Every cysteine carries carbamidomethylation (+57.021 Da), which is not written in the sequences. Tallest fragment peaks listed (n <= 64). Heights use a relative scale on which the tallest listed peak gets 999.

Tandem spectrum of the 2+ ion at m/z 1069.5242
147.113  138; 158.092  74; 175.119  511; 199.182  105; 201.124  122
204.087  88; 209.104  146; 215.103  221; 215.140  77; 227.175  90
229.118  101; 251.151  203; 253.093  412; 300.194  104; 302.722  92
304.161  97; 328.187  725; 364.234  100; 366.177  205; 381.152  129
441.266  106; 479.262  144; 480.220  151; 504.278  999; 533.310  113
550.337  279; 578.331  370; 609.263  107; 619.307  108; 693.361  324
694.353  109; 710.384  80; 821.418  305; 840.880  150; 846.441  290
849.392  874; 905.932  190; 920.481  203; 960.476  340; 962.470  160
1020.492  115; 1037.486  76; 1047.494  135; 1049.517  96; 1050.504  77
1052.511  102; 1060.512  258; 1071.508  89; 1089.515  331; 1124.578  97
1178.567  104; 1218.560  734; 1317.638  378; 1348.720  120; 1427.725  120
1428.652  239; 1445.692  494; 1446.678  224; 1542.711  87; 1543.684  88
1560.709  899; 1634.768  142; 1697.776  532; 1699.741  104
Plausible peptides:
  VDILHDQVEENGGLDSLER | 99%
Modified residues: none; Chemical formula: C89H144N26O35; Bond coverage: 14 of 18; Protein match: Importin subunit alpha-2 (ima-2, P91276); Protein positions: 469-487; Neutral mass: 2137.034 Da; Order not shown by the fragments: V1-D2, G12-L14, S16-L17
Peak assignments: 504.278 is y4 | 1560.709 is y14 | 849.392 is y15^2 | 1218.560 is y11 | 328.187 is b3 | 1697.776 is y15 | 175.119 is y1 | 1445.692 is y13 | 253.093 is internal HD | 1317.638 is y12 | 578.331 is b5 | 960.476 is y9 | 1089.515 is y10 | 693.361 is b6 | 821.418 is b7 | 846.441 is y8 | 550.337 is a5 | 1060.512 is precursor-H2O^2 | 1428.652 is y13-NH3 | 215.103 is b2 | 366.177 is internal LHD | 920.481 is b8 | 251.151 is internal LH | 905.932 is y16^2 | 962.470 is y17^2 | 480.220 is internal HDQV | 840.880 is y15-NH3^2 | 479.262 is internal DILH | 1634.768 is b15 | 381.152 is internal HDQ | 201.124 is internal SL | 619.307 is y5 | 441.266 is b4 | 199.182 is internal IL-CO | 300.194 is a3 | 1178.567 is b10 | 229.118 is internal DI | 364.234 is internal ILH | 304.161 is y2 | 1049.517 is b9 | 227.175 is internal IL | 1071.508 is y10-H2O | 1543.684 is y14-NH3 | 1542.711 is y14-H2O | 158.092 is y1-NH3

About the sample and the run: The study covers Caenorhabditis elegans and Homo sapiens. Protease for the digest: trypsin. The fragmentation method was HCD, and the measurements were made on Q Exactive HF.